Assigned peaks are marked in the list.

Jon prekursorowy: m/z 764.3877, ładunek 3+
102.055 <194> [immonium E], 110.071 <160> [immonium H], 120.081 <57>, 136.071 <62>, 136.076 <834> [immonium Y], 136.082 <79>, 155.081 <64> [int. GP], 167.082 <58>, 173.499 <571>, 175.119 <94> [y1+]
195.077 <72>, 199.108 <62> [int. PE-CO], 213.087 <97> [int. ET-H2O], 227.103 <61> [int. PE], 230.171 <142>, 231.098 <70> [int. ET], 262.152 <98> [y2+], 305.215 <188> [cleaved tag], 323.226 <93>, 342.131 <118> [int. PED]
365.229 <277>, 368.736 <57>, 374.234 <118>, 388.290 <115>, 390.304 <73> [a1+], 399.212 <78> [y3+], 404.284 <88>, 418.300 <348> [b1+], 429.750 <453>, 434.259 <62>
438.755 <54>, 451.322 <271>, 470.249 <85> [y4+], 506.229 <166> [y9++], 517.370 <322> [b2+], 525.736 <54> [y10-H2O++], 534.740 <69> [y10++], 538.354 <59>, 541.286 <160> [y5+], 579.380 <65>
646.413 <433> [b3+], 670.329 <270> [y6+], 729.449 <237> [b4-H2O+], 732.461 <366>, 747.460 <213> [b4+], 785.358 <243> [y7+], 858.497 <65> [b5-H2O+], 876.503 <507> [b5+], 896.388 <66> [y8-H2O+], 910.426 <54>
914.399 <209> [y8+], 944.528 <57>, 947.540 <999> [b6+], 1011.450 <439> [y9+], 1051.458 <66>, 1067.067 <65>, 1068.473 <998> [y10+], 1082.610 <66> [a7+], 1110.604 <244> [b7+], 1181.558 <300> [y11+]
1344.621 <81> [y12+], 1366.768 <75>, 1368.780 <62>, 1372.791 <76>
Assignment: [TMTpro]-IVETEAYLGPEDEAAHSR (prob. 99%)
Modifications: a TMTpro tag on the N-terminus; Elemental formula: C93[13C]7H156N24[15N]2O35; Calculated mass: 2290.1402 Da; Error: +0.5 ppm; Intensity explained: 71%; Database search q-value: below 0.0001; Protein: DNA-3-methyladenine glycosylase (Mpg, Q04841); Measured neutral mass: 2290.141 Da

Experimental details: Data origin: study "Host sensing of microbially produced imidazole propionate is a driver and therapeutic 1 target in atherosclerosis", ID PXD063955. Sample from Mus musculus. Proteins were subjected to digestion with trypsin. Mass spectrometer Orbitrap Fusion, fragmentation HCD.